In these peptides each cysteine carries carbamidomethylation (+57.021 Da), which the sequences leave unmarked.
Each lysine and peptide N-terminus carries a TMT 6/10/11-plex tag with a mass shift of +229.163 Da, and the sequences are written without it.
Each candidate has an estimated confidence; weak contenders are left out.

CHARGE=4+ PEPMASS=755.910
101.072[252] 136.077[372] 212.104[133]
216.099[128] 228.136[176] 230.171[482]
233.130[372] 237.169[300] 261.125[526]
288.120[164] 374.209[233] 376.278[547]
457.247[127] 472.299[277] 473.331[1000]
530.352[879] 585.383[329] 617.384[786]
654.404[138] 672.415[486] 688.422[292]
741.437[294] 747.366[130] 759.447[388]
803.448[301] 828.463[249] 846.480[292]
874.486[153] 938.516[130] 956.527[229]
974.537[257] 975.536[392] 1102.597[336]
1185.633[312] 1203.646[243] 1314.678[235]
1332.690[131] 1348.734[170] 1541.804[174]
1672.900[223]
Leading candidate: IELSSSQQTEINLPYITADASGPK [near certain]
Mods: only the fixed ones
Chemical formula: C127[13C]8H220N30[15N]2O45
Intensity explained: 96%
Cleavages seen: 18 of 23
Source protein: Chaperone protein DnaK (dnaK, Q0K757)
Species: Cupriavidus necator
Order not fixed by the main ion series: I1-E2, I11-L13, P14-I16
Peak assignments: 376.28: y1, 473.33: y2, 237.17: y2 2+, 530.35: y3, 617.38: y4, 688.42: y5, 803.45: y6, 874.49: y7, 975.54: y8, 1348.73: y11, 472.30: b2, 585.38: b3, 672.42: b4, 759.45: b5, 846.48: b6, 974.54: b7, 1102.60: b8, 1203.65: b9, 1332.69: b10, 1672.90: b13, 654.40: b4-H2O, 741.44: b5-H2O, 828.46: b6-H2O, 956.53: b7-H2O, 1185.63: b9-H2O, 1314.68: b10-H2O, 1541.80: b12-H2O, 216.10: internal SQ, 228.14: internal IN, 233.13: internal PY-CO, 261.13: internal PY, 288.12: internal TAD, 374.21: internal LPY, 101.07: imm(Q), 136.08: imm(Y), 230.17: cleaved tag

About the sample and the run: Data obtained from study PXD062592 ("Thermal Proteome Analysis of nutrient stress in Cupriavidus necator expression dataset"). Taxonomy: Cupriavidus necator H16. Proteins were proteolysed with trypsin. Instrument: Q Exactive. Peaks come from MaxQuant's processed lists, in which most multiply charged fragments are given as 1+.